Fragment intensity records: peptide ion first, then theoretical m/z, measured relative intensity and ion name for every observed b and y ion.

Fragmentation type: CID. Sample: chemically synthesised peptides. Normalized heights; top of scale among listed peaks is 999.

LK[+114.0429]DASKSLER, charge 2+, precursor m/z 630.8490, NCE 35
304.16  40 <y2>, 356.23  120 <b2>, 395.72  10 <y7^2>, 417.25  60 <y3>, 453.24  60 <y8^2>
471.26  150 <b3>, 479.27  10 <b8^2>, 504.28  280 <y4>, 542.29  70 <b4>, 543.79  20 <b9^2>
574.31  679 <y9^2>, 719.40  220 <y6>, 757.42  70 <b6>, 790.44  360 <y7>, 844.45  20 <b7>
905.47  999 <y8>, 957.54  30 <b8>, 1086.58  130 <b9>

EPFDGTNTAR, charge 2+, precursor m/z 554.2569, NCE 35
175.12  133 <y1>, 246.16  346 <y2>, 347.20  480 <y3>, 441.21  999 <y8^2>, 461.25  972 <y4>
489.20  93 <b4>, 546.22  13 <b5>, 562.29  333 <y5>, 619.32  946 <y6>, 734.34  759 <y7>
881.41  173 <y8>

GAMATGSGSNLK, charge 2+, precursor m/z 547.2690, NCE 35
260.20  180 <y2>, 303.17  80 <y6^2>, 331.14  230 <b4>, 331.68  30 <y7^2>, 374.24  90 <y3>
417.72  30 <y9^2>, 432.19  470 <b5>, 461.27  100 <y4>, 483.24  320 <y10^2>, 489.21  120 <b6>
518.29  290 <y5>, 518.76  50 <y11^2>, 576.24  90 <b7>, 605.33  220 <y6>, 633.27  30 <b8>
662.35  999 <y7>, 720.30  60 <b9>, 763.39  729 <y8>, 834.34  380 <b10>, 947.43  110 <b11>
965.47  30 <y10>

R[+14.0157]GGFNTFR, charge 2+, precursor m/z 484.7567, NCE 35
175.12  649 <y1>, 216.62  10 <b4^2>, 228.15  10 <b2>, 285.17  20 <b3>, 322.19  190 <y2>
324.17  80 <b6^2>, 342.68  10 <y5^2>, 397.70  10 <b7^2>, 423.24  90 <y3>, 432.24  150 <b4>
537.28  60 <y4>, 546.28  330 <b5>, 647.33  819 <b6>, 684.35  40 <y5>, 741.37  230 <y6>
794.39  999 <b7>, 798.39  669 <y7>

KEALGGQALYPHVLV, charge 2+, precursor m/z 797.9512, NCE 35
258.14  10 <b2>, 378.21  20 <b8^2>, 442.27  20 <b4>, 467.30  50 <y4>, 499.29  10 <b5>
556.31  20 <b6>, 564.35  260 <y5>, 633.86  529 <y12^2>, 669.38  310 <y13^2>, 682.87  999 <b13^2>
684.37  60 <b7>, 727.41  150 <y6>, 733.90  50 <y14^2>, 739.41  799 <b14^2>, 755.40  50 <b8>
840.50  30 <y7>, 868.49  200 <b9>, 911.53  40 <y8>, 1031.55  500 <b10>, 1096.61  20 <y10>
1128.60  30 <b11>, 1153.64  60 <y11>, 1265.66  40 <b12>, 1266.72  30 <y12>, 1337.76  20 <y13>
1466.80  10 <y14>

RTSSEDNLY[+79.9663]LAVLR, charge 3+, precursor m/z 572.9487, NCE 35
175.12  150 <y1>, 229.66  50 <y4^2>, 258.16  30 <b2>, 281.14  10 <b5^2>, 286.20  150 <y5^2>
288.20  410 <y2>, 338.65  30 <b6^2>, 345.19  90 <b3>, 387.27  679 <y3>, 395.67  80 <b7^2>
407.71  80 <y6^2>, 432.22  60 <b4>, 452.21  799 <b8^2>, 458.31  669 <y4>, 464.26  430 <y7^2>
521.28  230 <y8^2>, 561.26  709 <b5>, 571.39  10 <y5>, 630.27  330 <b10^2>, 643.31  60 <y10^2>
665.79  999 <b11^2>, 676.29  160 <b6>, 715.32  709 <b12^2>, 730.35  50 <y12^2>, 771.86  440 <b13^2>
780.87  60 <y13^2>, 790.33  400 <b7>, 814.42  949 <y6>, 903.42  110 <b8>, 927.51  70 <y7>
1146.45  110 <b9>, 1330.57  20 <b11>

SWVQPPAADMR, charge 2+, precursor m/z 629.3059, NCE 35
274.12  240 <b2>, 306.16  30 <y2>, 373.19  200 <b3>, 379.19  70 <y7^2>, 421.19  20 <y3>
443.22  30 <y8^2>, 492.75  130 <y9^2>, 501.25  220 <b4>, 563.26  10 <y5>, 598.30  30 <b5>
660.31  40 <y6>, 757.37  999 <y7>, 766.39  30 <b7>, 837.43  20 <b8>, 885.42  160 <y8>
952.45  20 <b9>, 984.49  90 <y9>

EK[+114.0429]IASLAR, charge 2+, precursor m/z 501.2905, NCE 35
175.12  90 <y1>, 246.16  230 <y2>, 359.24  250 <y3>, 372.19  170 <b2>, 414.23  50 <b7^2>
436.77  90 <y7^2>, 446.27  539 <y4>, 485.27  170 <b3>, 517.31  929 <y5>, 556.31  60 <b4>
630.39  999 <y6>, 643.34  20 <b5>, 756.43  20 <b6>, 827.46  30 <b7>, 872.53  60 <y7>

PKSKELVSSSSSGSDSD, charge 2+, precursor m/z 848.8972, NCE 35
441.28  10 <b4>, 478.77  20 <b9^2>, 480.16  40 <y5>, 567.19  80 <y6>, 570.32  30 <b5>
654.22  60 <y7>, 681.35  110 <b14^2>, 683.41  210 <b6>, 736.32  20 <y15^2>, 738.86  679 <b15^2>
741.25  90 <y8>, 782.48  999 <b7>, 800.37  140 <y16^2>, 828.29  20 <y9>, 869.51  100 <b8>
915.32  280 <y10>, 956.54  160 <b9>, 1014.39  70 <y11>, 1043.57  110 <b10>, 1127.47  30 <y12>
1130.61  90 <b11>, 1217.64  40 <b12>, 1471.64  120 <y15>

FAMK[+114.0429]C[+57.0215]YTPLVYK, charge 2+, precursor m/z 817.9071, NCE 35
310.18  230 <y2>, 350.15  20 <b3>, 360.72  10 <y6^2>, 409.24  80 <y3>, 442.25  30 <y7^2>
458.20  10 <b6^2>, 508.72  20 <b7^2>, 522.33  30 <y4>, 557.25  40 <b8^2>, 592.29  230 <b4>
613.79  30 <b9^2>, 619.38  619 <y5>, 643.33  320 <y9^2>, 663.32  60 <b10^2>, 708.85  999 <y10^2>
720.43  300 <y6>, 744.85  190 <b11^2>, 752.32  220 <b5>, 883.49  250 <y7>, 915.39  140 <b6>
1016.43  320 <b7>, 1043.52  679 <y8>, 1113.49  10 <b8>, 1226.57  90 <b9>, 1285.66  80 <y9>
1325.64  360 <b10>, 1416.70  30 <y10>, 1488.70  90 <b11>

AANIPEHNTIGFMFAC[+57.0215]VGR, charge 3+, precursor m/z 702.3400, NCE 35
232.14  110 <y2>, 257.12  30 <b3>, 331.21  90 <y3>, 355.18  80 <y6^2>, 370.21  90 <b4>
420.70  110 <y7^2>, 424.21  10 <b8^2>, 467.26  10 <b5>, 474.73  70 <b9^2>, 491.24  649 <y4>
494.23  120 <y8^2>, 522.74  240 <y9^2>, 531.27  170 <b10^2>, 559.78  60 <b11^2>, 562.28  829 <y5>
579.28  160 <y10^2>, 596.30  70 <b6>, 629.81  30 <y11^2>, 633.32  999 <b12^2>, 686.83  60 <y12^2>
709.35  889 <y6>, 733.36  20 <b7>, 755.36  20 <y13^2>, 772.37  609 <b14^2>, 807.89  679 <b15^2>
819.88  20 <y14^2>, 840.39  360 <y7>, 847.41  40 <b8>, 868.41  400 <y15^2>, 887.91  190 <b16^2>
924.95  40 <y16^2>, 937.44  340 <b17^2>, 948.45  120 <b9>, 965.95  170 <b18^2>, 981.97  30 <y17^2>
987.45  70 <y8>, 1017.49  20 <y18^2>, 1044.48  360 <y9>, 1061.54  160 <b10>, 1118.56  110 <b11>
1157.56  20 <y10>, 1258.61  30 <y11>, 1265.63  100 <b12>, 1396.67  30 <b13>

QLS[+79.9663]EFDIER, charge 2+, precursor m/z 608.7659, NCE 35
175.12  120 <y1>, 242.15  190 <b2>, 304.16  549 <y2>, 340.17  50 <y5^2>, 404.70  40 <y6^2>
409.15  110 <b3>, 417.25  500 <y3>, 488.19  170 <y7^2>, 532.27  999 <y4>, 538.19  120 <b4>
544.74  220 <y8^2>, 679.34  779 <y5>, 685.26  390 <b5>, 800.29  90 <b6>, 808.38  170 <y6>
913.37  90 <b7>, 975.38  260 <y7>, 1042.41  90 <b8>, 1088.47  30 <y8>